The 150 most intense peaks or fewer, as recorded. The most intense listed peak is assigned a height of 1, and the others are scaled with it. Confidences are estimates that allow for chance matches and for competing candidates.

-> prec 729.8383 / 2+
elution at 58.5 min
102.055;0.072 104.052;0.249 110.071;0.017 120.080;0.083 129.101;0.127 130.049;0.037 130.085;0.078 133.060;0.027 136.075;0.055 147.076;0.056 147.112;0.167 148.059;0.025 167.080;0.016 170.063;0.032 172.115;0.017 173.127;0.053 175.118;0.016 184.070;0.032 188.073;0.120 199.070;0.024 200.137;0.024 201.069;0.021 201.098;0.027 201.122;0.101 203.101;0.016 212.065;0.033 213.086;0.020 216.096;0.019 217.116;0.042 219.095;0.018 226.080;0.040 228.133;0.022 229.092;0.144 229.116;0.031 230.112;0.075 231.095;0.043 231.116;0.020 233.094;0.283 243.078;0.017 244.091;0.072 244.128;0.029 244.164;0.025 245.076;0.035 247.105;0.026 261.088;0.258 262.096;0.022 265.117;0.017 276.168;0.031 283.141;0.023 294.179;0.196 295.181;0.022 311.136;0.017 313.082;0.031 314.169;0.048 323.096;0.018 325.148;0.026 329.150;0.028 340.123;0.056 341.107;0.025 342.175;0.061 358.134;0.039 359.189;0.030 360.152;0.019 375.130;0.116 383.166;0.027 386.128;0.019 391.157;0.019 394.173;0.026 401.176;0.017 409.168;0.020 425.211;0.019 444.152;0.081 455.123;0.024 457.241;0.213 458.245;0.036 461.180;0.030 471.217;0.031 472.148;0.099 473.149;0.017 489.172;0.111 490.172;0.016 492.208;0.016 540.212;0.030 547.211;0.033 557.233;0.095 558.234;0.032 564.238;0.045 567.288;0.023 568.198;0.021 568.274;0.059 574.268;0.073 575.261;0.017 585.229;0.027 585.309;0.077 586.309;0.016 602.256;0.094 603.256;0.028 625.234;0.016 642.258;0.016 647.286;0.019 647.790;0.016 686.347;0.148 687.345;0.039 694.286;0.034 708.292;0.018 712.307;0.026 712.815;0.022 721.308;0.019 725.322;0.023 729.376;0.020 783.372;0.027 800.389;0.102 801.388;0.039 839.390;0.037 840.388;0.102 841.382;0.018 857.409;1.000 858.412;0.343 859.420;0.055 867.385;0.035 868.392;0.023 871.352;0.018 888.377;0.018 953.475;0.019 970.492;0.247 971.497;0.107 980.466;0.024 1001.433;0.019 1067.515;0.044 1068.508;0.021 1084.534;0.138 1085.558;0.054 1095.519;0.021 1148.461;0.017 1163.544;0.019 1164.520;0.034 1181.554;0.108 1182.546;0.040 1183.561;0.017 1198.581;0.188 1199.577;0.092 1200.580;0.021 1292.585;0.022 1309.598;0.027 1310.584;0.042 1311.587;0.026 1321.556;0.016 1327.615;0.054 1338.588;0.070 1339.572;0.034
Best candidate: MENNLGNTQYFK (99%)
Elemental formula: C63H95N17O21S | Calculated mass: 1457.6609 Da | Error: +0.8 ppm | Share of listed intensity explained: 70% | Cleavages seen: 10 of 11 | From protein: UPF0297 protein GXM18_20580 (GXM18_20580, A0ABX6JEF4) | Residues whose order the peaks leave open: T8-Q9
Identified fragments: imm. E at 102.06 | imm. M at 104.05 | imm. F at 120.08 | y1-H2O at 129.10 | y1-NH3 at 130.09 | imm. Y at 136.08 | y1 at 147.11 | internal-NL-CO at 200.14 | internal-NN-CO at 201.10 | internal-NT at 216.10 | internal-EN-H2O at 226.08 | internal-NL at 228.13 | internal-NN at 229.09 | internal-TQ at 230.11 | internal-TQ isotope at 231.12 | a2 at 233.09 | b2-H2O at 243.08 | internal-EN at 244.09 | b2 at 261.09 | y2-H2O at 276.17 | internal-YF-CO at 283.14 | y2 at 294.18 | y2 isotope at 295.18 | internal-YF at 311.14 | internal-ENN-H2O at 340.12 | internal-NNL at 342.18 | internal-ENN at 358.13 | b3 at 375.13 | internal-GNTQ at 401.18 | y3 at 457.24 | y3 isotope at 458.25 | a4 at 461.18 | internal-ENNL at 471.22 | b4-NH3 at 472.15 | b4-NH3 isotope at 473.15 | b4 at 489.17 | b4 isotope at 490.17 | y4-H2O at 567.29 | y4-NH3 at 568.27 | b5-NH3 at 585.23 | b5 at 602.26 | b5 isotope at 603.26 | y5 at 686.35 | y5 isotope at 687.35 | y6 at 800.39 | y6 isotope at 801.39 | y7-NH3 at 840.39 | y7 at 857.41 | y7 isotope at 858.41 | y7 2nd isotope at 859.42 | y8 at 970.49 | y8 isotope at 971.50 | y9-NH3 at 1067.52 | y9 at 1084.53 | b10-NH3 at 1148.46 | y10-NH3 at 1181.55 | y10 at 1198.58 | y10 isotope at 1199.58 | y10 2nd isotope at 1200.58 | y11-H2O at 1309.60 | y11-NH3 at 1310.58 | y11-NH3 isotope at 1311.59 | y11 at 1327.62

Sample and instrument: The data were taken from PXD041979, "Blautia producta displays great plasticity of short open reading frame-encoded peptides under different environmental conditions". The sample is from Blautia producta ATCC 27340 = DSM 2950. Experimental condition: strain: DSM 2950; genome: CP039126; material: cells; time: exponential phase; medium: YCFA; extract: low-molecular-weight fraction, basic depletion (ACN/TEAB). Proteins were digested with trypsin. Peptide fragmentation: HCD.